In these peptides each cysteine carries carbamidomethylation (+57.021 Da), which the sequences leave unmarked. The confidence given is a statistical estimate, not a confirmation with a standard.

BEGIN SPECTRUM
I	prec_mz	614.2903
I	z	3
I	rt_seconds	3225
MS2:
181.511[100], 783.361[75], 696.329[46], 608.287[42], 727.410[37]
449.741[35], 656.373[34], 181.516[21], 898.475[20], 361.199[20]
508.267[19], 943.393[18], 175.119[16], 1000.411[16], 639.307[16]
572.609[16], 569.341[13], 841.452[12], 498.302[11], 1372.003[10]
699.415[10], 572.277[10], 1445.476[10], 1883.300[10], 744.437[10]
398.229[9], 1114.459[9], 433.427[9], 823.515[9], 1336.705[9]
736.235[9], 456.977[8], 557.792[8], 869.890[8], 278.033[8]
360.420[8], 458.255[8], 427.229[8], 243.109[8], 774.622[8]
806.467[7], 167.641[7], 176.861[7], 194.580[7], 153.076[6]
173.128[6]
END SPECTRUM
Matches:
1) IRLDASANGCSGMFWR [very high]
Formula: C78H121N25O23S2
Calculated monoisotopic mass: 1839.8509 Da
Precursor mass error: -1.0 ppm
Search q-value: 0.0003
From protein: Uncharacterized protein (CHLRE_09g408300v5, A0A2K3DFE9)
Annotation: y6 = 783.36, y5 = 696.33, precursor-H2O³⁺ = 608.29, b7 = 727.41, b9²⁺ = 449.74, b6 = 656.37, b9 = 898.48, y2 = 361.20, y3 = 508.27, y7 = 943.39, y1 = 175.12, y8 = 1000.41, y4 = 639.31, b5 = 569.34, b8 = 841.45, b4 = 498.30, a7 = 699.42, y9 = 1114.46, int(ANG) = 243.11

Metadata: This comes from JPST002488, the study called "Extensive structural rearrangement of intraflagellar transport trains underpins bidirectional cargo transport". Sample species: Chlamydomonas reinhardtii. The sample: strain: CC-4422 (dhc1b-3, mt+); genotype: dhc1b-3 temperature-sensitive dynein-2 heavy chain mutant; material: cilia; treatment: 34 °C for 10 hours, in situ DSSO cross-linking; medium: Tris-acetate-phosphate (TAP); extract: DSSO cross-linked peptides, size exclusion chromatography fraction; fraction: SEC B12. Proteins were cut into peptides with trypsin. The data come from Orbitrap Eclipse.